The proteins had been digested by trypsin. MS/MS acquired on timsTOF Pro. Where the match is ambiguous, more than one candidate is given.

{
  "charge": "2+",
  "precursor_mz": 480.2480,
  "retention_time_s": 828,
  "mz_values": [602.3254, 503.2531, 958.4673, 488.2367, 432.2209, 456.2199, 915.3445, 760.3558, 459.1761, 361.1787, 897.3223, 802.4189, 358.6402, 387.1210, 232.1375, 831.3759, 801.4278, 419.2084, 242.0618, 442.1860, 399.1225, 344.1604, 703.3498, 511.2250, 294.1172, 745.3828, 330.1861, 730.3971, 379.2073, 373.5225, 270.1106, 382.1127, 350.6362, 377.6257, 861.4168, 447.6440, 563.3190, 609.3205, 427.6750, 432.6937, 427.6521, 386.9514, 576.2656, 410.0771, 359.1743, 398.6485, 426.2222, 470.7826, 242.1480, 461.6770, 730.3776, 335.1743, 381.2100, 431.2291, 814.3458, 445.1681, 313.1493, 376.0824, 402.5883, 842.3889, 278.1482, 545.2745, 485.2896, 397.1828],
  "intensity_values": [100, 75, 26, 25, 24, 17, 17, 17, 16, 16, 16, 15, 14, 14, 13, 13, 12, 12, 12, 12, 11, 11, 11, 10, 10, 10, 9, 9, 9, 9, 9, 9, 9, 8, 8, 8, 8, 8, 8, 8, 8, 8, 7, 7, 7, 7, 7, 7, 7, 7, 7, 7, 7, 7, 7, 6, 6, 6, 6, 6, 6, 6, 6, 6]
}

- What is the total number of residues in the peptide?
  Residue count: 10.

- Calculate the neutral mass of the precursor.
  The calculation (m/z − 1.00728) × 2 returns 958.481 Da.

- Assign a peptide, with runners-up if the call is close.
  SAAQVAAEGR
Estimated probability: 0.99

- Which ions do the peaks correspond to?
  y2 (232.1375) | int. VAA (242.1480) | y3-17 (344.1604) | y3 (361.1787) | y4 (432.2209) | y5 (503.2531) | y6 (602.3254) | y7 (730.3776) | y8 (801.4278)

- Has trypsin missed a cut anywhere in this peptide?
  No.

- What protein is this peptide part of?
  1-acyl-sn-glycerol-3-phosphate acyltransferase (CCNA_01932, A0A0H3C7S4), residues 138 to 147.

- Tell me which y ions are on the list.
  y2, y3, y4, y5, y6, y7 and y8.